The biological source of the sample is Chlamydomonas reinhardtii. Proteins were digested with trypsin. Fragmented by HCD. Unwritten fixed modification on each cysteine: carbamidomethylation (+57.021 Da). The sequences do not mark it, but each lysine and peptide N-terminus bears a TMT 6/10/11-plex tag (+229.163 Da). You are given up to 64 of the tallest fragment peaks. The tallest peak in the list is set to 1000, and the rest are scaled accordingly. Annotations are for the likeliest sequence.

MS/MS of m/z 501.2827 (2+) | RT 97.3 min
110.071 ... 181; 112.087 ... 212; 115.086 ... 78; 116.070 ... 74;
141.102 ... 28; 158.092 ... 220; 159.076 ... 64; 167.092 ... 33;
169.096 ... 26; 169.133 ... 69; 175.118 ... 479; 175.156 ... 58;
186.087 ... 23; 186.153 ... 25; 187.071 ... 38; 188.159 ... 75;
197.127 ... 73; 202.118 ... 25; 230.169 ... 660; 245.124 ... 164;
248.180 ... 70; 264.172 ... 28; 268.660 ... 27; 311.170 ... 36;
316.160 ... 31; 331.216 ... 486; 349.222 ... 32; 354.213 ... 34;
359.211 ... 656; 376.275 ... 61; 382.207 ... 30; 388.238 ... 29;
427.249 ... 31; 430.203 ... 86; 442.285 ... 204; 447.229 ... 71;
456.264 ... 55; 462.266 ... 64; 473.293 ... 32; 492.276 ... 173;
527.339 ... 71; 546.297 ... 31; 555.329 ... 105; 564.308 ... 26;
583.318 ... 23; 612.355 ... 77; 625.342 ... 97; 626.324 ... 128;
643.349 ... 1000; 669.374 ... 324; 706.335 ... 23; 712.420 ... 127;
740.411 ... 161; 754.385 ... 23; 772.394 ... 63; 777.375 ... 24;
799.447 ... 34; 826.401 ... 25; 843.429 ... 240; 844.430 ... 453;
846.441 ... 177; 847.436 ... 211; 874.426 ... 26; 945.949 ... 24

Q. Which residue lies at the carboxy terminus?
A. Residue: arginine (R).

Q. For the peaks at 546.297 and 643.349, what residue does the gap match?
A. The distance between the peaks is 97.052, which fits the residue mass of proline (P), 97.053.

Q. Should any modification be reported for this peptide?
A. No, none to report.

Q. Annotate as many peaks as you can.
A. y1 (175.118), y5 (447.229), y6 (546.297), y7 (643.349), b1 (359.211), b2 (456.264), b3 (555.329), b4 (612.355), b5 (669.374), b6 (740.411), y1-NH3 (158.092), y2-NH3 (245.124), y3-NH3 (316.160), y5-NH3 (430.203), y7-H2O (625.342), y7-NH3 (626.324), a1 (331.216), a3 (527.339), a6 (712.420), precursor-H2O^2 (492.276), int AS (159.076), int PV-CO (169.133), int GGA (186.087), int PV (197.127), int PVGG (311.170), int PVGGA (382.207), immonium R-NH3 (112.087), intact tag (230.169)

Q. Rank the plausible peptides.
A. EPVGGASR (prob. 99%)

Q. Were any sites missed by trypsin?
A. None were missed.

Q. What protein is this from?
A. 5'-nucleotidase (CHLRE_03g180600v5, A0A2K3DXR8), residues 77 to 84 (other genes whose proteins hold it: 1).

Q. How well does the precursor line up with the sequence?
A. +0.4 ppm, based on a calculated m/z of 501.2825.